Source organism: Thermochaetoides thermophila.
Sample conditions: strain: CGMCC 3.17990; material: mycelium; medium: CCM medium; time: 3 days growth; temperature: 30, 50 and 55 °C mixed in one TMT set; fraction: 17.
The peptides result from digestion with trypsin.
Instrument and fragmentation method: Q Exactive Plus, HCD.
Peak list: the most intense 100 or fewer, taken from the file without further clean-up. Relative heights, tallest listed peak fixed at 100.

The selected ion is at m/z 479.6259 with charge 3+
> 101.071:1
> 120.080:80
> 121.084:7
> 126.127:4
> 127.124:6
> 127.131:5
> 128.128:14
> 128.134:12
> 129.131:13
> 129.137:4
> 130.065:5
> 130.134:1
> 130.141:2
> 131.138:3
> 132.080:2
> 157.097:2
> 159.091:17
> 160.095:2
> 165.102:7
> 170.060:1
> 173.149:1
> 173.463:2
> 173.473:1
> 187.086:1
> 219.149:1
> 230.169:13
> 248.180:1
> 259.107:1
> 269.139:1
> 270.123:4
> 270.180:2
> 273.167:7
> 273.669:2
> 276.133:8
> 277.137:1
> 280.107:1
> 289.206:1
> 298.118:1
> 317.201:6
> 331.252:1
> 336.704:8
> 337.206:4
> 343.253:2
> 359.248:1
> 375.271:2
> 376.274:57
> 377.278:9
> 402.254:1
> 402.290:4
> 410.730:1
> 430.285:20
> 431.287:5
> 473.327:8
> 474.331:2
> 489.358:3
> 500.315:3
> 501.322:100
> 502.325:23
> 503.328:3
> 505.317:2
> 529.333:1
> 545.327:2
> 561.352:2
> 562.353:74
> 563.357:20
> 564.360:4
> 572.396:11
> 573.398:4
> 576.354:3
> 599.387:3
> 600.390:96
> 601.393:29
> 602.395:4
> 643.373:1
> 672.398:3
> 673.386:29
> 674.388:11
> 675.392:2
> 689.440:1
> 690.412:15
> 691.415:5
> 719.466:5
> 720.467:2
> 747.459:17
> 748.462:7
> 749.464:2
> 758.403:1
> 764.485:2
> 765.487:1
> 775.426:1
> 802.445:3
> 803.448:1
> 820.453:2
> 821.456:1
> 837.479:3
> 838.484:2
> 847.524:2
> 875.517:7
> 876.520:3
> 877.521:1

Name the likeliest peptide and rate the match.
  (tmt)-SLAVFQWK(tmt)	0.99

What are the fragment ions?
| m/z | ion |
|---|---|
| 376.274 | y1 |
| 562.353 | y2 |
| 690.412 | y3 |
| 837.479 | y4 |
| 317.201 | b1 |
| 430.285 | b2 |
| 501.322 | b3 |
| 600.390 | b4 |
| 747.459 | b5 |
| 875.517 | b6 |
| 359.248 | y1-NH3 |
| 545.327 | y2-NH3 |
| 273.167 | y2-NH3²⁺ |
| 672.398 | y3-H2O |
| 673.386 | y3-NH3 |
| 820.453 | y4-NH3 |
| 410.730 | y4-NH3²⁺ |
| 289.206 | a1 |
| 402.290 | a2 |
| 473.327 | a3 |
| 572.396 | a4 |
| 719.466 | a5 |
| 847.524 | a6 |
| 276.133 | internal FQ |
| 101.071 | Q immonium |
| 120.080 | F immonium |
| 159.091 | W immonium |
| 230.169 | cleaved tag |
| 126.127 | tag reporter |
| 127.124 | tag reporter |
| 127.131 | tag reporter |
| 128.128 | tag reporter |
| 128.134 | tag reporter |
| 129.131 | tag reporter |
| 129.137 | tag reporter |
| 130.134 | tag reporter |
| 130.141 | tag reporter |
| 131.138 | tag reporter |
| 121.084 | F immonium M+1 |
| 160.095 | W immonium M+1 |
| 273.669 | y2-NH3²⁺ M+1 |
| 277.137 | internal FQ M+1 |
| 377.278 | y1 M+1 |
| 431.287 | b2 M+1 |
| 474.331 | a3 M+1 |
| 502.325 | b3 M+1 |
| 503.328 | b3 M+2 |
| 563.357 | y2 M+1 |
| 564.360 | y2 M+2 |
| 573.398 | a4 M+1 |
| 601.393 | b4 M+1 |
| 602.395 | b4 M+2 |
| 674.388 | y3-NH3 M+1 |
| 675.392 | y3-NH3 M+2 |
| 691.415 | y3 M+1 |
| 720.467 | a5 M+1 |
| 748.462 | b5 M+1 |
| 749.464 | b5 M+2 |
| 821.456 | y4-NH3 M+1 |
| 838.484 | y4 M+1 |
| 876.520 | b6 M+1 |
| 877.521 | b6 M+2 |

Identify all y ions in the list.
y1, y2, y3 and y4.